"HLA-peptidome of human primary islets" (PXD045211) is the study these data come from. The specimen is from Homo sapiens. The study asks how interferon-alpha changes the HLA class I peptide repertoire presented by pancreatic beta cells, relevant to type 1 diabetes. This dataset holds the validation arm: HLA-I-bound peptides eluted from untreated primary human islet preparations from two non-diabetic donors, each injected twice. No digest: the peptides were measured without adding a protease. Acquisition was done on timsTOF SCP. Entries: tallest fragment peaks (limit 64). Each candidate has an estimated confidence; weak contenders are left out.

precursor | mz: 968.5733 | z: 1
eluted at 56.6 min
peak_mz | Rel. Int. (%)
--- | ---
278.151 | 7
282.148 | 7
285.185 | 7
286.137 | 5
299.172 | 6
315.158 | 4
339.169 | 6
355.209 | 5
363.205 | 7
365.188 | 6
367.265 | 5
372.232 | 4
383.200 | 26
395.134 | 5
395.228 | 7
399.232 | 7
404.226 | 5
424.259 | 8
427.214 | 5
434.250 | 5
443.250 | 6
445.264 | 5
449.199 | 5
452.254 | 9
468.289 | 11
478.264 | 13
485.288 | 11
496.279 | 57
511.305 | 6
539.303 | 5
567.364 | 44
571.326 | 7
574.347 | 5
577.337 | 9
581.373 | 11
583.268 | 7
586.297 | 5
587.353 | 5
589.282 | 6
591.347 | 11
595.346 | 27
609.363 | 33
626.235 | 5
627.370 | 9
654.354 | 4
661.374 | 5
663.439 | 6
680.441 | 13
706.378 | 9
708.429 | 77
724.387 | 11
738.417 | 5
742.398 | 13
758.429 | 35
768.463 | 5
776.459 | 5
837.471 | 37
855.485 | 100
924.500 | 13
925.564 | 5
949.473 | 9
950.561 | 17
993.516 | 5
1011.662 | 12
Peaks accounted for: y5 574.35; y6 661.37; y7 758.43; y8 855.49; b4 395.23; b5 496.28; b6 609.36; b7 708.43; b8 837.47; b5-H2O 478.26; b6-H2O 591.35; a5 468.29; a6 581.37; a7 680.44; p-H2O 950.56; int. PPS 282.15; int. PST 286.14; int. TLVE 443.25; int. PPSTLV 595.35
Likeliest peptide: IPPSTLVEI (99%)
Modified residues: none | Elemental formula: C45H77N9O14 | Monoisotopic mass: 967.5590 Da | Share of listed intensity explained: 57% | Organism: Homo sapiens